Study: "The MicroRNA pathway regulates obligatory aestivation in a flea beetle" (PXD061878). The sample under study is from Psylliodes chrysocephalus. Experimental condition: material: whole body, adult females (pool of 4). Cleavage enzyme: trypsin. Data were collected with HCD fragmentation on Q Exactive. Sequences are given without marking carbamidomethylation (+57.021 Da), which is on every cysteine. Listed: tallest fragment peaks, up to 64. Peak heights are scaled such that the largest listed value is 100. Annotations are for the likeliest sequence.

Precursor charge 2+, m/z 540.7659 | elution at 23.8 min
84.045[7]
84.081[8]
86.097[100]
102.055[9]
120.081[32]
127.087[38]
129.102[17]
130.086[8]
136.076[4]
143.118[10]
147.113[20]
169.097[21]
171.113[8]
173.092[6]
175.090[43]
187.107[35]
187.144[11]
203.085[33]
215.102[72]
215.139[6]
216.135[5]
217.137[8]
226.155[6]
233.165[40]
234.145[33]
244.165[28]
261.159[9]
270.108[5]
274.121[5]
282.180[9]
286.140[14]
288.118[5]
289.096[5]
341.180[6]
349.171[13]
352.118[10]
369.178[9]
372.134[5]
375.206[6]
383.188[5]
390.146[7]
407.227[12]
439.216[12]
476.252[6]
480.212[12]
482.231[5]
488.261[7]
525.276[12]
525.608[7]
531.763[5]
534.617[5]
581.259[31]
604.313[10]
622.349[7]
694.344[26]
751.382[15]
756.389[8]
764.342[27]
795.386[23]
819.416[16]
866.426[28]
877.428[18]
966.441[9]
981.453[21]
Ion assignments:
mz,ion
86.097,immonium L/I
215.102,b2
187.107,a2
234.145,y2
581.259,y5
866.426,y8
694.344,y6
795.386,y7
981.453,y9
147.113,y1
129.102,y1-H2O
286.140,b3
349.171,y3
480.212,y4
187.144,TL-CO internal
369.178,b4-H2O
84.081,immonium K-NH3
130.086,y1-NH3
215.139,TL internal
173.092,AT internal
482.231,y9-H2O 2+
216.135,y2-H2O
531.763,parent-H2O 2+
270.108,DAT-H2O internal
288.118,DAT internal
First choice: VDATLTMDSK
Reliability: confident
Formula: C44H77N11O18S | Calculated monoisotopic mass: 1079.5169 Da | Precursor error: +0.3 ppm | Bonds covered: 9 of 9 | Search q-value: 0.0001 | Species: Psylliodes chrysocephalus | Residues the ladder does not order: none
Looks chimeric with: AMICQTMPK, 2+, precursor 540.26. Ions: b2 203.085, y2 244.165, y3 375.206, y4 476.252, y5 604.313, y6 764.342, y7 877.428